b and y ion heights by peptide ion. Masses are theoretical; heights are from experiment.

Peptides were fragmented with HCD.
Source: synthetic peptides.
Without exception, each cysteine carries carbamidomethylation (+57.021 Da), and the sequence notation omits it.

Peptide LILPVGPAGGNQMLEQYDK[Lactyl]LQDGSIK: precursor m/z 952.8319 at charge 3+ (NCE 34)
-----
147.113 / 0.213 <y1>
227.175 / 1.000 <b2>
260.197 / 0.113 <y2>
340.259 / 0.243 <b3>
347.229 / 0.082 <y3>
404.250 / 0.476 <y4>
437.312 / 0.050 <b4>
480.772 / 0.023 <y8 2+>
519.277 / 0.398 <y5>
536.381 / 0.055 <b5>
593.402 / 0.063 <b6>
647.336 / 0.416 <y6>
760.420 / 0.446 <y7>
761.492 / 0.034 <b8>
818.513 / 0.039 <b9>
875.535 / 0.030 <b10>
960.536 / 0.307 <y8>
989.578 / 0.041 <b11>
1075.563 / 0.525 <y9>
1117.636 / 0.211 <b12>
1238.626 / 0.424 <y10>
1248.677 / 0.134 <b13>
1259.118 / 0.036 <y23 2+>
1361.761 / 0.043 <b14>
1366.685 / 0.193 <y11>
1495.728 / 0.217 <y12>
1608.812 / 0.090 <y13>
1739.852 / 0.033 <y14>
-----

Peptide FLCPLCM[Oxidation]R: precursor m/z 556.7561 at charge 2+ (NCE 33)
-----
175.119 / 1.000 <y1>
261.160 / 0.517 <b2>
322.154 / 0.072 <y2>
938.393 / 0.156 <b7>
-----

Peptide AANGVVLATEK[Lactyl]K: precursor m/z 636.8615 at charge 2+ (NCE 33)
-----
143.081 / 0.118 <b2>
147.113 / 0.106 <y1>
257.124 / 0.087 <b3>
314.146 / 0.242 <b4>
347.229 / 0.420 <y2>
413.214 / 0.107 <b5>
476.271 / 0.106 <y3>
577.319 / 0.258 <y4>
648.356 / 0.455 <y5>
696.404 / 0.024 <b8>
761.440 / 0.581 <y6>
860.509 / 1.000 <y7>
959.577 / 0.108 <y8>
1016.599 / 0.186 <y9>
1130.642 / 0.086 <y10>
-----

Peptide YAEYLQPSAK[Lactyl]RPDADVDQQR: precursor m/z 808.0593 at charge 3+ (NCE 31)
-----
175.119 / 0.211 <y1>
235.108 / 0.291 <b2>
323.169 / 0.023 <y5 2+>
364.150 / 0.354 <b3>
431.236 / 0.082 <y3>
527.214 / 0.090 <b4>
546.263 / 0.030 <y4>
612.301 / 0.036 <b10 2+>
640.298 / 0.041 <b5>
645.331 / 0.138 <y5>
690.351 / 0.010 <b11 2+>
700.350 / 0.019 <y11 2+>
768.356 / 0.023 <b6>
779.384 / 0.052 <y13 2+>
796.391 / 0.041 <b13 2+>
827.911 / 1.000 <y14 2+>
831.396 / 0.072 <y7>
865.409 / 0.013 <b7>
891.940 / 0.327 <y15 2+>
938.957 / 0.008 <b16 2+>
948.482 / 0.206 <y16 2+>
996.471 / 0.024 <b17 2+>
1023.478 / 0.015 <b9>
1030.014 / 0.169 <y17 2+>
1043.475 / 0.011 <y9>
1094.535 / 0.116 <y18 2+>
1130.054 / 0.028 <y19 2+>
-----